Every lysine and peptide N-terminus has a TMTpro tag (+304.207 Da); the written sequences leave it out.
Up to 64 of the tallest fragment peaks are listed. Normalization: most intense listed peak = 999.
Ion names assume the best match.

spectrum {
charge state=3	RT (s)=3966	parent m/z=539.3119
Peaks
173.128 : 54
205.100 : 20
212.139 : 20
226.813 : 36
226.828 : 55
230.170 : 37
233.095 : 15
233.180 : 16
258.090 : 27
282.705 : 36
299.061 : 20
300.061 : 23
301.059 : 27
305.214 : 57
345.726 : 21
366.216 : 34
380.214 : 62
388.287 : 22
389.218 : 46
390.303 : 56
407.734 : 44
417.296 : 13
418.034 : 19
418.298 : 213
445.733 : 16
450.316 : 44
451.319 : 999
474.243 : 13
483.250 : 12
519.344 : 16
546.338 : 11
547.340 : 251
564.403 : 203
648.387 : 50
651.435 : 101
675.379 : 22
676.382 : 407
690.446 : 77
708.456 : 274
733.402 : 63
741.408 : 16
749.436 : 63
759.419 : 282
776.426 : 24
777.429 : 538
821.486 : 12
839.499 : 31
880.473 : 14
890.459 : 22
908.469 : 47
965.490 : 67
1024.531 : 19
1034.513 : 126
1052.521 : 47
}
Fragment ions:
451.319 → y1 +K
564.403 → y2 +I
282.705 → y2(2+)
651.435 → y3 +S
708.456 → y4 +G
839.499 → y5 +M
418.298 → b1 +I
547.340 → b2 +E
676.382 → b3 +E
777.429 → b4 +T
908.469 → b5 +M
965.490 → b6 +G
1052.521 → b7 +S
690.446 → y4-18
345.726 → y4-18(2+)
821.486 → y5-18
759.419 → b4-18
890.459 → b5-18
1034.513 → b7-18
390.303 → a1
519.344 → a2
648.387 → a3
749.436 → a4
880.473 → a5
1024.531 → a7
205.100 → internal TM-28
233.095 → internal TM
305.214 → whole tag
Possible sequences:
- IEETMGSIK [almost certain, 99%]
Modifications: only the fixed ones | Molecular formula: C58[13C]14H124N12[15N]4O22S | Precursor mass error: -0.6 ppm | Matched intensity: 84% | Backbone bonds with an ion: 8 of 8 | Species: Bdellovibrio bacteriovorus

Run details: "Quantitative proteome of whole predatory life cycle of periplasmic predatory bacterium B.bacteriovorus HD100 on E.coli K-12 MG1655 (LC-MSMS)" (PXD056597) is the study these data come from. The sample was obtained from Bdellovibrio bacteriovorus HD100. Recorded for this sample: strain: HD100 and K-12 MG1655; material: cell pellet; genotype: wild type; medium: Ca/HEPES buffer. The digestion used trypsin. Which instrument? Orbitrap Fusion Lumos.